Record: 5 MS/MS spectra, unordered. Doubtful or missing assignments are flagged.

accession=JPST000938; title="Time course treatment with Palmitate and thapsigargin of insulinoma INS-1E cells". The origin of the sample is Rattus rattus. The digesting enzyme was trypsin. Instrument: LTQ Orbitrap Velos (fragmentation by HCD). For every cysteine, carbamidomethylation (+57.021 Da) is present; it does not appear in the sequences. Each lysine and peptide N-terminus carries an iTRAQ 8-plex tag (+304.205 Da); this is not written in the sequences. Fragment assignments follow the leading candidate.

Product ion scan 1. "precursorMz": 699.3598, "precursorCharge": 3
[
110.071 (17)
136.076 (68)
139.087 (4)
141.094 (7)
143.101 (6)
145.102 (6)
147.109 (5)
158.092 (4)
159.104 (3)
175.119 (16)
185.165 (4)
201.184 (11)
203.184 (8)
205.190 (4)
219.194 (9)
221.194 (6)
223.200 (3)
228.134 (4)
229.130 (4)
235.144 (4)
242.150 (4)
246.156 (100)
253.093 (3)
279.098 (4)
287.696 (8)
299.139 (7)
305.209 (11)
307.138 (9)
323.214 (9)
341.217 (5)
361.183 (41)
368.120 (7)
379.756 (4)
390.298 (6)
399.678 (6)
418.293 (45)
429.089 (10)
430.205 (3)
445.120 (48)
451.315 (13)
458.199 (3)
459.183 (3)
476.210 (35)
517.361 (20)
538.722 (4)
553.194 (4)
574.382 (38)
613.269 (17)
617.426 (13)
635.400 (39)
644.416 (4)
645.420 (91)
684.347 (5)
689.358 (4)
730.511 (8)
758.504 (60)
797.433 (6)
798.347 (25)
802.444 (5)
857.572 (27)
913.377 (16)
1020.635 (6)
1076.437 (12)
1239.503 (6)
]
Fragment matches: 175.119 [y1] | 246.156 [y2] | 361.183 [y3] | 476.210 [y4] | 613.269 [y5] | 307.138 [y5++] | 798.347 [y7] | 399.678 [y7++] | 913.377 [y8] | 1076.437 [y9] | 538.722 [y9++] | 1239.503 [y10] | 418.293 [b1] | 517.361 [b2] | 574.382 [b3] | 645.420 [b4] | 758.504 [b5] | 857.572 [b6] | 1020.635 [b7] | 158.092 [y1-NH3] | 229.130 [y2-NH3] | 458.199 [y4-H2O] | 459.183 [y4-NH3] | 390.298 [a1] | 617.426 [a4] | 730.511 [a5] | 228.134 [internal-VGA] | 242.150 [internal-GAI] | 253.093 [internal-HN(deam)] | 279.098 [internal-YD] | 341.217 [internal-VGAI] | 368.120 [internal-HN(deam)D] | 110.071 [imm H] | 136.076 [imm Y] | 305.209 [intact tag]
Top candidate: LVGAIVYYDGQHN(deam)DAR
Confidence: high
Molecular formula: C86[13C]7H142N25[15N]O29; Neutral mass: 2095.058 Da

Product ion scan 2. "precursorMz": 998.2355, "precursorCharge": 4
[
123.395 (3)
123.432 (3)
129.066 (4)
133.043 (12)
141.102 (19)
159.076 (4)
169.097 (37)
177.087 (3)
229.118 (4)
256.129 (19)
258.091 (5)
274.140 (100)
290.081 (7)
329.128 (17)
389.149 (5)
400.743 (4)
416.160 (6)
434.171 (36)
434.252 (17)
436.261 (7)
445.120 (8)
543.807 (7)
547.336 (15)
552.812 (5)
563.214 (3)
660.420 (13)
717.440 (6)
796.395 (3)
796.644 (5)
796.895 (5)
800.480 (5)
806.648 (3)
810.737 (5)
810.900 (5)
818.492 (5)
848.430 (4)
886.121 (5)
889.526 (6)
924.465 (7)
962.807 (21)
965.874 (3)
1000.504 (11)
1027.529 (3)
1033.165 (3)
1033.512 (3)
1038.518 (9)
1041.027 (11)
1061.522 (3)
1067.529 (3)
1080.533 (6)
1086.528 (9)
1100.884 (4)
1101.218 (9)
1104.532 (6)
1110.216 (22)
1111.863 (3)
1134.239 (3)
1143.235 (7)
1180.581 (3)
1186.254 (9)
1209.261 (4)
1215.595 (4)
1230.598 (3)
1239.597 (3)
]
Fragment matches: no assignments
Top candidate: no confident match
Neutral mass: 3988.913 Da

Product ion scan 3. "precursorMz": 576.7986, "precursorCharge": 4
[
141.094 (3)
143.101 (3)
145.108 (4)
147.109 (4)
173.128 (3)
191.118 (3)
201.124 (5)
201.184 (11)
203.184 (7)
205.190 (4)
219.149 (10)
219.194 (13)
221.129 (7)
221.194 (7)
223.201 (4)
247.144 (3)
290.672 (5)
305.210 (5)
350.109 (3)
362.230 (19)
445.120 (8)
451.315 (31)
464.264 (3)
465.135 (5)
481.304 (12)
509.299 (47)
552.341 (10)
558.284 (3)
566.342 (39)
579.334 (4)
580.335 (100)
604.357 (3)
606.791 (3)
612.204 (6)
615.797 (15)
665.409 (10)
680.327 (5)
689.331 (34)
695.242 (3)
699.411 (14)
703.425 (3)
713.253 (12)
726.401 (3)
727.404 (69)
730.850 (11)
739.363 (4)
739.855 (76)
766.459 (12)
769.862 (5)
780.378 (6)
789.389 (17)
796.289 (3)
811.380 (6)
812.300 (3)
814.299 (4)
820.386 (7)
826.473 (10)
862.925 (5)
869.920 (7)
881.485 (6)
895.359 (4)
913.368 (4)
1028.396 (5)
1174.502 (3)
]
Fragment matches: 451.315 [y1] | 566.342 [y2] | 665.409 [y3] | 766.459 [y4] | 881.485 [y5] | 558.284 [y7++] | 615.797 [y8++] | 689.331 [y9++] | 739.855 [y10++] | 789.389 [y11++] | 862.925 [y12++] | 362.230 [b1] | 509.299 [b2] | 580.335 [b3] | 727.404 [b4] | 826.473 [b5] | 769.862 [b11++] | 820.386 [b12++] | 869.920 [b13++] | 606.791 [y8-H2O++] | 680.327 [y9-H2O++] | 730.850 [y10-H2O++] | 780.378 [y11-H2O++] | 811.380 [b12-H2O++] | 481.304 [a2] | 552.341 [a3] | 699.411 [a4] | 173.128 [internal-VT-CO] | 201.124 [internal-VT] | 219.149 [internal-FV-CO] | 247.144 [internal-FV] | 350.109 [internal-DD(-h2o)H] | 465.135 [internal-DD(-h2o)HD] | 305.210 [intact tag]
Top candidate: GFAFVTFDD(-h2o)HDTVDK
Confidence: medium
Other possibilities: GFAFVTFD(-h2o)DHDTVDK (very low); GFAFVTFDDHD(-h2o)TVDK (very low)
Neutral mass: 2303.165 Da

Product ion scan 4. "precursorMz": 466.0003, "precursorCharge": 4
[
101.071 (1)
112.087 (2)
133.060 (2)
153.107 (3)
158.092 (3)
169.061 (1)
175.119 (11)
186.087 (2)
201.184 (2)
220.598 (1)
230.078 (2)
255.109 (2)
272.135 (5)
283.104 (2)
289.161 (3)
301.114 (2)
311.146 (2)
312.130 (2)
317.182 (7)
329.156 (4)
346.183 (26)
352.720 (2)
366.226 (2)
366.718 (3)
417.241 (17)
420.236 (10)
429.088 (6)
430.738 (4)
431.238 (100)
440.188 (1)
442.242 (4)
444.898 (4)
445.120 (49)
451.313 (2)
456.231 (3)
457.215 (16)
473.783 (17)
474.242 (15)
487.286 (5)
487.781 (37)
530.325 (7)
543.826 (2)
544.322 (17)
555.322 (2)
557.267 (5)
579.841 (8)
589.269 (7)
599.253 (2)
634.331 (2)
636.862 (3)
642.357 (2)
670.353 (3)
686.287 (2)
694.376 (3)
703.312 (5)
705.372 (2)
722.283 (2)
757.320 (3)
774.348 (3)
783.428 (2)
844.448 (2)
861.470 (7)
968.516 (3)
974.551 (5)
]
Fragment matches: 175.119 [y1] | 289.161 [y2] | 346.183 [y3] | 474.242 [y4] | 589.269 [y5] | 703.312 [y6] | 774.348 [y7] | 420.236 [b1] | 317.182 [b3++] | 366.718 [b4++] | 861.470 [b5] | 431.238 [b5++] | 974.551 [b6] | 487.781 [b6++] | 544.322 [b7++] | 579.841 [b8++] | 636.862 [b9++] | 694.376 [b10++] | 158.092 [y1-NH3] | 272.135 [y2-NH3] | 329.156 [y3-NH3] | 456.231 [y4-H2O] | 457.215 [y4-NH3] | 686.287 [y6-NH3] | 757.320 [y7-NH3] | 844.448 [b5-NH3] | 186.087 [internal-AN] | 230.078 [internal-ND] | 301.114 [internal-AND] | 442.242 [internal-GRVE] | 101.071 [imm Q] | 112.087 [imm R-NH3]
Top candidate: N(deam)GRVEIIANDQGNR
Confidence: high
Molecular formula: C69[13C]7H129N26[15N]O27; Neutral mass: 1859.972 Da

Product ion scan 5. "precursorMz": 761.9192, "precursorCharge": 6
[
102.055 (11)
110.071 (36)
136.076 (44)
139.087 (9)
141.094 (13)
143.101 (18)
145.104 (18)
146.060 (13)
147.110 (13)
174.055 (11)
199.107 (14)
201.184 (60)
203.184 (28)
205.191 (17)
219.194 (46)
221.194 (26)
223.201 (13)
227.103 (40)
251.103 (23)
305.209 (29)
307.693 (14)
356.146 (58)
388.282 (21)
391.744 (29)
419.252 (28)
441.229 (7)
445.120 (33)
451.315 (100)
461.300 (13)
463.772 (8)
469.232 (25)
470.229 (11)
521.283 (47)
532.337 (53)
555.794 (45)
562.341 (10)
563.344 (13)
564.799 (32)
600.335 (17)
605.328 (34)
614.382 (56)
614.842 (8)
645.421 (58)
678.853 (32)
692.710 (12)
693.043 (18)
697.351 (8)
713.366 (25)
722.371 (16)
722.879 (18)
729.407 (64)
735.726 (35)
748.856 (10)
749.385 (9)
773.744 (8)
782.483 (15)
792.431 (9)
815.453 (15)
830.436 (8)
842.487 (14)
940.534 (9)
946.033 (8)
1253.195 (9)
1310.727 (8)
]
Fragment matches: 451.315 [y1] | 614.382 [y2] | 307.693 [y2++] | 729.407 [y3] | 842.487 [y4] | 1310.727 [y8] | 419.252 [b1] | 532.337 [b2] | 645.421 [b3] | 782.483 [b4] | 391.744 [b4++] | 463.772 [b6++] | 521.283 [b7++] | 564.799 [b8++] | 678.853 [b10++] | 722.371 [b11++] | 692.710 [b14+++] | 735.726 [b15+++] | 792.431 [b17+++] | 555.794 [b8-H2O++] | 605.328 [b9-H2O++] | 713.366 [b11-H2O++] | 749.385 [b12-NH3++] | 199.107 [internal-PE-CO] | 227.103 [internal-PE] | 356.146 [internal-PEE] | 469.232 [internal-PEEL] | 562.341 [internal-EK] | 102.055 [imm E] | 110.071 [imm H] | 136.076 [imm Y] | 305.209 [intact tag] | 470.229 [internal-PEEL isotope] | 563.344 [internal-EK isotope] | 693.043 [b14+++ isotope] | 722.879 [b11++ isotope]
Top candidate: NIIHGSDSVESAEKEIGLWFKPEELIDYK as its M+3 isotope
Confidence: high
Molecular formula: C180[13C]28H328N48[15N]4O61; Neutral mass: 4565.472 Da (M+3 peak)